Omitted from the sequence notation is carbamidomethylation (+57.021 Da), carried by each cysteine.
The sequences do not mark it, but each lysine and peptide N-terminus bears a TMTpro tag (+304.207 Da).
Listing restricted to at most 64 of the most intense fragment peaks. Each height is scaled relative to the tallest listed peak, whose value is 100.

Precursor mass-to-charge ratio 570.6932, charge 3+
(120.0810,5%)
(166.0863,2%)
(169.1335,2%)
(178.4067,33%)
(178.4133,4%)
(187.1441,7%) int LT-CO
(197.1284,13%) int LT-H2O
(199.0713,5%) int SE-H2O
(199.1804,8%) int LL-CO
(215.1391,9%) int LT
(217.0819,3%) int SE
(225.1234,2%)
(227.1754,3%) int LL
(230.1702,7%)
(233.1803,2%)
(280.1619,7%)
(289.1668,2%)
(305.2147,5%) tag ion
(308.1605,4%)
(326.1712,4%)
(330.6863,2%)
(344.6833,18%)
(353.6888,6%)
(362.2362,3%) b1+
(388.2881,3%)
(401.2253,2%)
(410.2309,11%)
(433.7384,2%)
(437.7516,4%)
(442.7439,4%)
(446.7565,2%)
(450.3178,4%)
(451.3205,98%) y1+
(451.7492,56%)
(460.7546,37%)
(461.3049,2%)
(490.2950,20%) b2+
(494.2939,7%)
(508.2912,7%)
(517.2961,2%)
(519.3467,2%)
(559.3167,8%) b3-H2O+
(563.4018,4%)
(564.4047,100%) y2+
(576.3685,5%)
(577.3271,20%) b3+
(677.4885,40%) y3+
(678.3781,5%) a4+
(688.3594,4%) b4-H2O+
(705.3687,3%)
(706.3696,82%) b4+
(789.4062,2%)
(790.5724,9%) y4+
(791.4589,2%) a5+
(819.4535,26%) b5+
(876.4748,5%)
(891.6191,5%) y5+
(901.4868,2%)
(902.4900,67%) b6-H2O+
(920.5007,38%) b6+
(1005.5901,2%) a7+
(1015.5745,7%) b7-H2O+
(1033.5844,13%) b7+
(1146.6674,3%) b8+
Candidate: GQSELTLLLK
Est. probability: 99%
Other contenders: -
PTMs: only the fixed ones
Elemental formula: C65[13C]14H138N14[15N]4O22
Calculated mass: 1709.0584 Da
Mass error: -0.4 ppm
Explained intensity: 70%
Bonds covered: 9 of 9
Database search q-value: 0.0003
Protein: eIF5-mimic protein 2 (BZW1, Q7L1Q6)
Position in protein: 335-344
Taxon: Homo sapiens
Neutral mass: 1709.058 Da
Specificity: one end was not made by the enzyme

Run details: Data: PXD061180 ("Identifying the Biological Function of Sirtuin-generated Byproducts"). Sampled organism(s): Homo sapiens. Experimental condition: strain: HCT116; material: cell lysate; extract: soluble fraction after 48-58 °C heat gradient; multiplexed treatments: water control, O-acetyl-ADP-ribose, ADP-ribose, nicotinamide, NAD, AMP (1 mM each). Cleaved with trypsin. MS instrument: Orbitrap Fusion Lumos | fragmentation: HCD.